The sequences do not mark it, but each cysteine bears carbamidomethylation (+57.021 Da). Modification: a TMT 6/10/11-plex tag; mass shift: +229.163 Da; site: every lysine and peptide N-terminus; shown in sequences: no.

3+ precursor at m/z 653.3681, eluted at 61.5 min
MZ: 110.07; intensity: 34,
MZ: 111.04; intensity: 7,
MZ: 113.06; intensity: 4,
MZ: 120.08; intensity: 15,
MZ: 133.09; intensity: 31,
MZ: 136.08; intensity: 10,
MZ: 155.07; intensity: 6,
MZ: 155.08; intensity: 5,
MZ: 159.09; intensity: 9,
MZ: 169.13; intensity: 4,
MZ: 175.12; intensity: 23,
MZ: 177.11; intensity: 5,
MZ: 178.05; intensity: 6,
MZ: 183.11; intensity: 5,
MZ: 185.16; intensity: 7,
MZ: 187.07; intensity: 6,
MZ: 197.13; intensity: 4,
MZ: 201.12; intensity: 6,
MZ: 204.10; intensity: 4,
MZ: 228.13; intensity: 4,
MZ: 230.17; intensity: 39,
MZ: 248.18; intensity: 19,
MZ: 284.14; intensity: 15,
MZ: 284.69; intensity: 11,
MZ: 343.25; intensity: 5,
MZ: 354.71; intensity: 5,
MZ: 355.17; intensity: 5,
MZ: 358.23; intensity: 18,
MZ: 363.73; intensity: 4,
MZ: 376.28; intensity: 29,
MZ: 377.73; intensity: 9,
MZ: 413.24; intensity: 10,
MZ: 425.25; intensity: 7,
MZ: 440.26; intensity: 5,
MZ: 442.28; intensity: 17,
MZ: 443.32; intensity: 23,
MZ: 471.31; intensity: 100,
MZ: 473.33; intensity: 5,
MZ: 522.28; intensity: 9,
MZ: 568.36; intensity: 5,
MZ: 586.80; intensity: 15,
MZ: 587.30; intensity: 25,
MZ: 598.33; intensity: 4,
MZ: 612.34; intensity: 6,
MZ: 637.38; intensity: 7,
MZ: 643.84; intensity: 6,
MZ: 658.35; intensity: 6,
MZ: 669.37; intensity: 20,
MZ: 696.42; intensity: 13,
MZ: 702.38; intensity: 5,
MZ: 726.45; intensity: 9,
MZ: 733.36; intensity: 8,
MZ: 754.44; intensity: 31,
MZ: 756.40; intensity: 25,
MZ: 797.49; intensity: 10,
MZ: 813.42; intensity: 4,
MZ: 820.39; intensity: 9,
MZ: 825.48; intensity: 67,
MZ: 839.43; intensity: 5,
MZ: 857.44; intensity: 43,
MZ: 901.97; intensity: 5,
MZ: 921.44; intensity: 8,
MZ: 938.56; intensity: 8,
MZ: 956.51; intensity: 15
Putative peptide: AGIPWAIVTSGSM[+15.9949]PVAR - 90%
Modifications: oxidation on M13; Calculated mass: 1957.0658 Da; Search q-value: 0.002; Stretches of unproven order: A1-G2, G11-M13, P14-A16
Annotated peaks: {"immonium W": 159.09, "y(1)": 175.12, "tag ion": 230.17, "int(PWA)": 355.17, "b(2)": 358.23, "y(4)-NH3": 425.25, "y(4)": 442.28, "a(3)": 443.32, "b(3)": 471.31, "b(4)": 568.36, "y(6)-CH4SO": 612.34, "y(7)-CH4SO": 669.37, "a(5)": 726.45, "y(7)": 733.36, "b(5)": 754.44, "y(8)-CH4SO": 756.40, "a(6)": 797.49, "y(8)": 820.39, "b(6)": 825.48, "y(9)-CH4SO": 857.44, "y(9)": 921.44, "b(7)": 938.56, "y(10)-CH4SO": 956.51}

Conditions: Proteolysis: trypsin.